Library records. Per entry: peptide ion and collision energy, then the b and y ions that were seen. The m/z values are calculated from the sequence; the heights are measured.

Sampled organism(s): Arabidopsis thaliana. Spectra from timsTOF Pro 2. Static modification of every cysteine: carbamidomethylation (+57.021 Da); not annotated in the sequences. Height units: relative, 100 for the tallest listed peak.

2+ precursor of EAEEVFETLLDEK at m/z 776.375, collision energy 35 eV
330.130	45	b3
391.182	58	y3
459.172	29	b4
504.266	52	y4
558.241	52	b5
617.350	43	y5
718.398	43	y6
834.352	49	b7
847.441	26	y7
994.509	43	y8
1093.578	100	y9
1222.620	16	y10
1351.663	40	y11

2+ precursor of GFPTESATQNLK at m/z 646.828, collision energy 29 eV
502.298	83	y4
603.346	10	y5
674.383	97	y6
890.458	87	y8
991.505	66	y9
1088.558	100	y10

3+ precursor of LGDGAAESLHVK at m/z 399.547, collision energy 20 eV
246.181	63	y2
286.140	100	b3
542.275	47	y11^2
583.356	68	y5
712.399	90	y6
783.436	79	y7
854.473	54	y8
911.495	46	y9

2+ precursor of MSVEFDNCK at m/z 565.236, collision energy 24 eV
421.186	48	y3
447.191	100	b4
536.213	72	y4
683.282	53	y5
812.324	78	y6
911.393	42	y7
998.425	36	y8

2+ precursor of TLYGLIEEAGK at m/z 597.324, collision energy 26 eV
378.202	84	b3
533.257	73	y5
548.308	47	b5
646.341	74	y6
759.425	94	y7
816.446	100	y8
919.477	91	b8
979.509	50	y9

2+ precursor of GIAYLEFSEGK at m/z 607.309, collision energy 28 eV
420.209	46	y4
567.277	40	y5
696.320	100	y6
809.404	23	y7
972.467	37	y8
1043.504	62	y9

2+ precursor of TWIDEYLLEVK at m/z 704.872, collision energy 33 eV
288.134	100	b2
401.218	51	b3
488.308	60	y4
601.392	77	y5
645.288	53	b5
764.455	64	y6
808.351	39	b6
893.498	53	y7
1008.525	43	y8
1121.609	83	y9